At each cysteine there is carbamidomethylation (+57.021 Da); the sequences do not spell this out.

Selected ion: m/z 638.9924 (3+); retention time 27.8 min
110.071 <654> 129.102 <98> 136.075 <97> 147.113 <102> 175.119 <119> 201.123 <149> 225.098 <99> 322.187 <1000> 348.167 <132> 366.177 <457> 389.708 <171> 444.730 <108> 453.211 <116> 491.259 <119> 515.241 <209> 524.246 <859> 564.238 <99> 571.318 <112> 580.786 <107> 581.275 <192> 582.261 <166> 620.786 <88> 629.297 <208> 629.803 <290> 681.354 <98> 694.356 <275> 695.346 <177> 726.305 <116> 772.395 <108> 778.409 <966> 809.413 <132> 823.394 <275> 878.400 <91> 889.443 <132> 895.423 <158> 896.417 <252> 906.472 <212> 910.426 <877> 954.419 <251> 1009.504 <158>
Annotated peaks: y1 175.119, y5 681.354, y6 778.409, y6^2 389.708, y7 906.472, b6 694.356, b8 896.417, b9 1009.504, y7-17 889.443, y7-18^2 444.730, b8-18 878.400, a2 201.123, Imm-Y 136.075
Peptide call: IN[+0.9840]RPPDDSIQPYETIR
Confidence: highly likely
Modified residues: deamidation on N2
Chemical formula: C83H131N23O29
Theoretical neutral mass: 1913.9483 Da
Matched intensity: 28%
Bonds covered: 6 of 15
Measured neutral mass: 1913.955 Da
Order taken from the database: I1-D6, D7-S8, Y12-I15

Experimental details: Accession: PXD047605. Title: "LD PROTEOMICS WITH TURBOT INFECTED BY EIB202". The origin of the sample is Scophthalmus maximus. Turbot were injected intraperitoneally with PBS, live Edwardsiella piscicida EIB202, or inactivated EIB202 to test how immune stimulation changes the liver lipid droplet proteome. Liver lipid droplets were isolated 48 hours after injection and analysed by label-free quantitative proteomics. Liver homogenised in sucrose buffer, lipid droplets purified by ultracentrifugation and washing, proteins extracted; 4D label-free LC-MS/MS on Q Exactive HF. Conditions of this sample: material: liver lipid droplets; time: 48 hours post-injection; treatment: PBS injection (control). Cleaved with trypsin. Recorded with HCD fragmentation (instrument: Q Exactive HF).